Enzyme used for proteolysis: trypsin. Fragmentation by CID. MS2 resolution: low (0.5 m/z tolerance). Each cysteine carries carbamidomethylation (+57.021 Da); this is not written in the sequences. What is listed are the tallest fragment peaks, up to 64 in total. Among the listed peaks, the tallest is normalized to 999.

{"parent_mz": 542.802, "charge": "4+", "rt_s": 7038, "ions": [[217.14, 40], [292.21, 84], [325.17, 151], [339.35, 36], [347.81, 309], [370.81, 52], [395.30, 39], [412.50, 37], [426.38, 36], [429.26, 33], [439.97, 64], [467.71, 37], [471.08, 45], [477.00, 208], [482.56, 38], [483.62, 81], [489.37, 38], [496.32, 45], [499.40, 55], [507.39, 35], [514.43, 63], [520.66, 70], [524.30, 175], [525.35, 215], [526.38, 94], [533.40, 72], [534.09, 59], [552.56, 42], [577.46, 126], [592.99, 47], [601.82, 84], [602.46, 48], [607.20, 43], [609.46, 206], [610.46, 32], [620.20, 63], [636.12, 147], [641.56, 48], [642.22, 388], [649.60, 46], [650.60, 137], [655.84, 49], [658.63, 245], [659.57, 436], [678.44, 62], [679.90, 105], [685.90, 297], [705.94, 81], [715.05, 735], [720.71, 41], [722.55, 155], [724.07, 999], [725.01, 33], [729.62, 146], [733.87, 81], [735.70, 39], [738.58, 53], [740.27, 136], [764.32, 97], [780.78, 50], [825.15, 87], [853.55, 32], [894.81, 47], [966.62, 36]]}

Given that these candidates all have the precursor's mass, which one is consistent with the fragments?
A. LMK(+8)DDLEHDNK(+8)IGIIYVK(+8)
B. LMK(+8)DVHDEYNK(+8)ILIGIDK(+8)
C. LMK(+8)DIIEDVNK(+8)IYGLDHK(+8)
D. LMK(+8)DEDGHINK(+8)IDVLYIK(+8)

It's C: LMK(+8)DIIEDVNK(+8)IYGLDHK(+8). A count of matched b and y ions gives 11 for A, 7 for B, 27 for C and 14 for D.

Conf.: 99%
Peak identities: 217.14 a2 | 292.21 y2 | 370.81 y6^2 | 426.38 b7^2 | 496.32 b4 | 524.30 b9-H2O^2 | 533.40 b9^2 | 577.46 y5 | 601.82 y10^2 | 609.46 b5 | 610.46 b5 13C | 642.22 y16^3 | 650.60 y11-H2O^2 | 658.63 b11^2 | 659.57 y11^2 | 685.90 y17^3 | 715.05 b12^2 | 722.55 b6 | 724.07 y12^2 | 825.15 b14^2 | 853.55 y7 | 894.81 y15^2 | 966.62 b8